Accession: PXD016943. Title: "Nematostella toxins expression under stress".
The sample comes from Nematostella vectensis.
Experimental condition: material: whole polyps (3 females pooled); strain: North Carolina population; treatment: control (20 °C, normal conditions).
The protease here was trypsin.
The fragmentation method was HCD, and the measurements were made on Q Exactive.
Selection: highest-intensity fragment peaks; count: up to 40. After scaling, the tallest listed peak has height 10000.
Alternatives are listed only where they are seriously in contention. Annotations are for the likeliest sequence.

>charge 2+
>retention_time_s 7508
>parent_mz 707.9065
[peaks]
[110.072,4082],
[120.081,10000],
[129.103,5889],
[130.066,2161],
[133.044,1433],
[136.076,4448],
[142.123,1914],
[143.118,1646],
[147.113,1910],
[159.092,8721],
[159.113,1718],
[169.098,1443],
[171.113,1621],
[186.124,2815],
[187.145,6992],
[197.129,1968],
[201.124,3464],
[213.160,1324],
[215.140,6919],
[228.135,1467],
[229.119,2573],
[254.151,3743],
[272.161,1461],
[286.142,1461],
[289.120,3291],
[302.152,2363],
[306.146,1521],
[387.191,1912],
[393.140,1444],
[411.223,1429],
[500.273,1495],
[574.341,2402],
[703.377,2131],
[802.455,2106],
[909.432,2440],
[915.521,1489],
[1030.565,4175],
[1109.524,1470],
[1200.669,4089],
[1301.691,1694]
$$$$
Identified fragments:
y1-H2O: 129.10
GL-CO internal: 143.12
y1: 147.11
imm(W): 159.09
GL internal: 171.11
a2: 187.15
b2-H2O: 197.13
LD-CO internal: 201.12
LV internal: 213.16
b2: 215.14
LD internal: 229.12
b3-H2O: 254.15
b3: 272.16
GLD internal: 286.14
TGLD internal: 387.19
b5: 500.27
y4: 574.34
y5: 703.38
y6: 802.46
y7: 915.52
y8: 1030.57
y10: 1200.67
y11: 1301.69
Interpretation: ITGLDLVEWQLK [confident]
Mods: none
Formula: C66H107N15O19
Monoisotopic mass: 1413.7868 Da
Cleavages seen: 9 of 11